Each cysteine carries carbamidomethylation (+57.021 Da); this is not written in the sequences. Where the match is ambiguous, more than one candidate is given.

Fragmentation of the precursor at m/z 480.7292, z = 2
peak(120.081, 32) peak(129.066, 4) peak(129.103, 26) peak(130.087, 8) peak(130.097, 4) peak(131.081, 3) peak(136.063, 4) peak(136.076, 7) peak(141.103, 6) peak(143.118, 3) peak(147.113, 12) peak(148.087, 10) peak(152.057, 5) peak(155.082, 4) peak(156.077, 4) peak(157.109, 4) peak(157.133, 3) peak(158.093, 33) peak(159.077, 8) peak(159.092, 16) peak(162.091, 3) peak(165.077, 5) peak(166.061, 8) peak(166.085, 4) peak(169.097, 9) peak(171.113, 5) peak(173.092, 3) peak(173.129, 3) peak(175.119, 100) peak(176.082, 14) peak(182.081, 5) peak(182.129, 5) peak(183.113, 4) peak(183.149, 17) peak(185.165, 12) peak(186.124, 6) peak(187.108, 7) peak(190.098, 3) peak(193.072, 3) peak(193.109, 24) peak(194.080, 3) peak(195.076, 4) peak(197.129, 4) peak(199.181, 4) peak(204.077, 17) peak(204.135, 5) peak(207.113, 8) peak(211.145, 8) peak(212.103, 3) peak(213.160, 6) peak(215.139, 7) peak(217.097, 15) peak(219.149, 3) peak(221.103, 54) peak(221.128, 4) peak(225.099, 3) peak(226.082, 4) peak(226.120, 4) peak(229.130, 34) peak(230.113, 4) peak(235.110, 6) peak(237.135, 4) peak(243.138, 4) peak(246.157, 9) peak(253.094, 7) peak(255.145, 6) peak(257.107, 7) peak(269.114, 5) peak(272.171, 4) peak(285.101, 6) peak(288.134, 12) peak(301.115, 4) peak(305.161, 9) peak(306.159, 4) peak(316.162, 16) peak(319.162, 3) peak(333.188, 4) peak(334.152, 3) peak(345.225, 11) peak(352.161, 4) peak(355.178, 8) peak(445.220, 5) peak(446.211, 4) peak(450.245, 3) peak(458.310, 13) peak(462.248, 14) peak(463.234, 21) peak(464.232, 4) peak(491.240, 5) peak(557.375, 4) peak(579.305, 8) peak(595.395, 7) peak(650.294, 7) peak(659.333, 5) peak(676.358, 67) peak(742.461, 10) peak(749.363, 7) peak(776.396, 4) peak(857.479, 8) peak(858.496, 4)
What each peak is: 175.119 -> y1 | 579.305 -> y4 | 676.358 -> y5 | 285.101 -> b2 | 157.109 -> y1-H2O | 158.093 -> y1-NH3 | 305.161 -> y2-NH3 | 491.240 -> y3-NH3 | 659.333 -> y5-NH3 | 221.103 -> b2-CH4SO | 257.107 -> a2 | 355.178 -> internal PAW | 120.081 -> imm(F) | 159.092 -> imm(W)
Assignment: M[+15.9949]HPAWFR
P(correct): 0.90
Elemental formula: C45H61N13O9S
Matched intensity: 37%
Cleavages seen: 3 of 6
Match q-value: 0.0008
From protein: NADH-quinone oxidoreductase subunit C/D (nuoC, B4EZC8)
Residues: 357-363
Species: Proteus mirabilis

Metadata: Species in the dataset: Candida albicans and Proteus mirabilis HI4320. Sample details: strain: HI4320; medium: KBM cell culture medium; treatment: none (unconditioned medium); time: 5 h. Proteins were digested with trypsin. What were the spectra measured on? Q Exactive HF.